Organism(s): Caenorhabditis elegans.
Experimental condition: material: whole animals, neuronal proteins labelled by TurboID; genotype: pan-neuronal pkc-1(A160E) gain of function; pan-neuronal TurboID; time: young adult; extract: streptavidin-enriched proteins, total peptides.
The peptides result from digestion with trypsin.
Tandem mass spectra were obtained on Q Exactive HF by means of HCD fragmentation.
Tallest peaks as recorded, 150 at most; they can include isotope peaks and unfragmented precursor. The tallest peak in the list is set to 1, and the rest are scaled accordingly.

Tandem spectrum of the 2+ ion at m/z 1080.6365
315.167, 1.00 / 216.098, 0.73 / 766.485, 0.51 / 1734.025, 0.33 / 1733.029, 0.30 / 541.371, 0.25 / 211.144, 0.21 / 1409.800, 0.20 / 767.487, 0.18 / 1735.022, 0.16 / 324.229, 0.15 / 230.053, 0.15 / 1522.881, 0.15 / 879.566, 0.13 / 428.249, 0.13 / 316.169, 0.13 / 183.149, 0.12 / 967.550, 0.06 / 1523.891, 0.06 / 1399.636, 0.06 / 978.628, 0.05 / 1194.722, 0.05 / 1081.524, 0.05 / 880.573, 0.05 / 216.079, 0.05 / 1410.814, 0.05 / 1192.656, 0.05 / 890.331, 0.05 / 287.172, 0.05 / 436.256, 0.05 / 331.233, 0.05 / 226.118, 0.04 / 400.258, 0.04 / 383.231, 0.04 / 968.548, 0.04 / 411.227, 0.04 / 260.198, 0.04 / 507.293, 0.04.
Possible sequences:
1. TNVLPIITNSEVLPQPIAIK, near certain, 99%
Chemical formula: C99H170N24O29; Theoretical neutral mass: 2159.2566 Da; Explained intensity: 91%; Cleavages seen: 12 of 19; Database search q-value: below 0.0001; From protein: G domain-containing protein (C18B2.5, H2KYV3); Position in protein: 599-618; Residues the ladder does not order: T1-N2, P5-I6, T8-N9, S10-E11, P14-Q15, P16-I17, I19-K20
Ions assigned: 260.198 (y2); 331.233 (y3); 541.371 (y5); 766.485 (y7); 879.566 (y8); 978.628 (y9); 1194.722 (y11); 1409.800 (y13); 1522.881 (y14); 1733.029 (y16); 216.098 (b2); 315.167 (b3); 428.249 (b4); 411.227 (b4-NH3); 507.293 (b5-H2O); 287.172 (a3); 400.258 (a4); 183.149 (internal-LP-CO); 211.144 (internal-LP); 226.118 (internal-PQ); 324.229 (internal-LPI); 436.256 (internal-LPQP); 316.169 (b3 M+1); 767.487 (y7 M+1); 880.573 (y8 M+1); 1410.814 (y13 M+1); 1523.891 (y14 M+1); 1734.025 (y16 M+1); 1735.022 (y16 M+2)